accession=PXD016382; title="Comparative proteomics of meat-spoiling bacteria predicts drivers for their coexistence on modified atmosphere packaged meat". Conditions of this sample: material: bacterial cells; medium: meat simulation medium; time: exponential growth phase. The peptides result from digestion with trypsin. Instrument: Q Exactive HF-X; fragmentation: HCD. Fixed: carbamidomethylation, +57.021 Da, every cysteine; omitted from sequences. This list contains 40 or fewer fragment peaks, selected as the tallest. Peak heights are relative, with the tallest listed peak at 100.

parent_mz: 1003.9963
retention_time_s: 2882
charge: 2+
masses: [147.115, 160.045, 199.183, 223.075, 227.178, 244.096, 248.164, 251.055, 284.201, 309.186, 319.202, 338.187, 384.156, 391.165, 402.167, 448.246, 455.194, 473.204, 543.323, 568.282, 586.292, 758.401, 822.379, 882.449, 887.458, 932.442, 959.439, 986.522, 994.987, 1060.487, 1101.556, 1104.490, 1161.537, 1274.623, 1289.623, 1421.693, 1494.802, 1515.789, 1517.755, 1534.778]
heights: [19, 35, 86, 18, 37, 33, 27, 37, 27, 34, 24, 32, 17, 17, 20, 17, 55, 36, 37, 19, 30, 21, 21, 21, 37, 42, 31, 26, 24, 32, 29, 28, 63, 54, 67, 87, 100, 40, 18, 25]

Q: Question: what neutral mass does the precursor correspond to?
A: (m/z − 1.00728) × 2 = 2005.978 Da.

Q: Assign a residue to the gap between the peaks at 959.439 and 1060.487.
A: Peak-to-peak difference 101.048; matches threonine (T), residue mass 101.048.

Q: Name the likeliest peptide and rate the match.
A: DQGTAIFLTTHNMEEATK (near certain)

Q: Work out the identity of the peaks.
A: y1 = 147.115 | y2 = 248.164 | y3 = 319.202 | y4 = 448.246 | y7 = 822.379 | y8 = 959.439 | y9 = 1060.487 | y10 = 1161.537 | y11 = 1274.623 | y12 = 1421.693 | y13 = 1534.778 | y16^2+ = 882.449 | b2 = 244.096 | b4 = 402.167 | b5 = 473.204 | b6 = 586.292 | y13-17 = 1517.755 | b4-18 = 384.156 | b5-18 = 455.194 | b6-18 = 568.282 | precursor-18^2+ = 994.987